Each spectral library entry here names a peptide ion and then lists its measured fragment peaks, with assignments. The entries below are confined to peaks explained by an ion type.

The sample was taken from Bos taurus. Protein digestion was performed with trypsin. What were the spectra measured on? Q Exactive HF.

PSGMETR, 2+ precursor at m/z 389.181
60.045	6	imm S
70.066	100	imm P
74.061	4	imm T
84.045	2	imm E-H2O
102.055	2	imm E
104.053	1	imm M
112.087	1	imm R-NH3
157.097	23	a2
167.081	1	b2-H2O
175.119	12	y1
185.092	12	b2
224.102	1	b3-H2O
242.113	2	b3
259.142	1	y2-NH3
276.166	10	y2
380.180	1	prec-H2O++
405.209	1	y3
536.252	2	y4
593.269	13	y5
680.302	23	y6
Certainty: 0.99

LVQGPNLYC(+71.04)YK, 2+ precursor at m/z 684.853
101.071	55	imm Q
129.102	88	y1-H2O
130.087	13	y1-NH3
136.076	29	imm Y
147.113	23	y1
185.165	100	a2
213.159	47	b2
310.178	15	y2
325.186	45	int(PNL)
341.219	14	b3
484.228	29	y3
486.235	16	y7++
647.285	34	y4
760.376	17	y5
971.472	30	y7
1028.493	45	y8
1139.509	46	y9-NH3
1156.544	15	y9
Certainty: 0.99

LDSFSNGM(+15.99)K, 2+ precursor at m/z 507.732
84.081	4	imm K-NH3
86.097	100	imm L/I
87.056	2	imm N
120.081	7	imm F
129.102	8	y1-H2O
130.087	2	y1-NH3
147.113	4	y1
201.124	28	a2
203.066	3	int(DS)
207.113	8	int(SF-CO)
211.107	2	b2-H2O
229.118	36	b2
235.107	2	int(SF)
298.140	5	b3-H2O
316.149	4	b3
351.167	5	y3
384.672	4	y7-H2O++
401.215	2	y4-CH4SO
465.211	3	y4
488.247	10	y5-CH4SO
535.220	2	y5-NH3
552.245	16	y5
635.310	4	y6-CH4SO
699.309	5	y6
722.346	15	y7-CH4SO
786.344	15	y7
883.358	3	y8-H2O
901.366	7	y8
Certainty: 0.99

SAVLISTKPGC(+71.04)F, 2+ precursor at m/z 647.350
120.080	17	imm F
159.077	32	b2
258.145	100	b3
329.127	9	int(PGC(+71.04))
340.131	7	y2
343.234	12	a4
371.229	31	b4
494.205	57	y4
622.302	15	y5
723.354	10	y6
810.381	59	y7
923.465	32	y8
Certainty: 0.99

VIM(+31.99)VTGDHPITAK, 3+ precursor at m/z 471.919
110.072	7	imm H
129.102	17	y1-H2O
130.087	15	y1-NH3
147.113	26	y1
185.165	100	a2
201.124	5	y2-NH3
213.160	25	b2
218.150	9	y2
235.111	82	int(M(+31.99)V-CO)
249.127	7	int(IM(+31.99)-CO)
263.106	21	int(M(+31.99)V)
265.171	3	y5++
277.121	33	int(IM(+31.99))
310.114	3	int(GDH)
319.198	14	y3
333.701	4	y6++
364.153	4	int(M(+31.99)VT)
376.191	17	b3
411.162	3	int(TGDH)
419.725	6	y8++
432.281	4	y4
461.242	5	y9-H2O++
470.249	36	y9++
510.780	4	y10-H2O++
519.783	13	y10++
529.334	30	y5
592.296	4	y11-H2O++
592.790	4	y11-NH3++
601.299	30	y11++
648.383	5	y6-H2O
657.838	9	y12++
666.393	13	y6
781.420	3	y7
838.441	19	y8
921.475	4	y9-H2O
939.489	34	y9
1038.553	8	y10
Certainty: 0.90